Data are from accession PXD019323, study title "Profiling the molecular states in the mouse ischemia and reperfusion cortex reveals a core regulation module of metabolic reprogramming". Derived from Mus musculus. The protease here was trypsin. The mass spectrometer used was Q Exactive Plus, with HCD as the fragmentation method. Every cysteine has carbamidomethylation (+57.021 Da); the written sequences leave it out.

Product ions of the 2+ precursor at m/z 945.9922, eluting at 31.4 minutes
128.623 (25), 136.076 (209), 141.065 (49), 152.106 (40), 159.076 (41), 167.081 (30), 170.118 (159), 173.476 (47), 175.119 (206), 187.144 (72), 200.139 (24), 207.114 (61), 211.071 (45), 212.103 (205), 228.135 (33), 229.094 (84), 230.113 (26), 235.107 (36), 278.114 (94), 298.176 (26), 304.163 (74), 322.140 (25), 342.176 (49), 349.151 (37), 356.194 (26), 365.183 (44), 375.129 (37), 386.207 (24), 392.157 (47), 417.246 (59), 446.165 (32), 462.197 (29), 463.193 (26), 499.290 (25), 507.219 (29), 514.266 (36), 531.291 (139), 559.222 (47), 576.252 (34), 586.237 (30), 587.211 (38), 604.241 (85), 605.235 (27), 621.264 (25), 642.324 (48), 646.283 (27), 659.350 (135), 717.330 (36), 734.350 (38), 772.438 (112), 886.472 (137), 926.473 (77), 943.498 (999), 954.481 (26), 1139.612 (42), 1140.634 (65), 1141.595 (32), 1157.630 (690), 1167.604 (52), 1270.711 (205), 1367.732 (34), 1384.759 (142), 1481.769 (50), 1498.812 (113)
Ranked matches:
1) ASAYNNLK[hydroxyisobutyryl]GNLQNLER, probability 90%
Modifications: hydroxyisobutyrylation on K8
Calculated mass: 1889.9595 Da
Explained intensity: 83%
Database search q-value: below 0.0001
From protein: V-type proton ATPase subunit C 1 (Atp6v1c1, Q9Z1G3)
Protein's organism: Mus musculus
Precursor neutral mass: 1889.970 Da
What each peak is:
136.08 → Imm-Y
141.07 → b2-H2O
159.08 → b2
175.12 → y1
200.14 → int. NL-CO
207.11 → int. AY-CO
212.10 → b3-H2O
228.14 → int. NL
229.09 → int. NN
230.11 → b3
235.11 → int. AY
278.11 → int. YN
304.16 → y2
322.14 → int. SAY
342.18 → int. NNL
349.15 → int. AYN
356.19 → int. NLQ
386.21 → int. K[hydroxyisobutyryl]GN
392.16 → int. YNN
417.25 → y3
463.19 → int. AYNN
499.29 → int. NLK[hydroxyisobutyryl]G
507.22 → b5
514.27 → y4-NH3
531.29 → y4
604.24 → b6-NH3
621.26 → b6
642.32 → y5-NH3
659.35 → y5
717.33 → b7-NH3
734.35 → b7
772.44 → y6
886.47 → y7
926.47 → y8-NH3
943.50 → y8
1139.61 → y9-H2O
1157.63 → y9
1270.71 → y10
1367.73 → y11-NH3
1384.76 → y11
1481.77 → y12-NH3
1498.81 → y12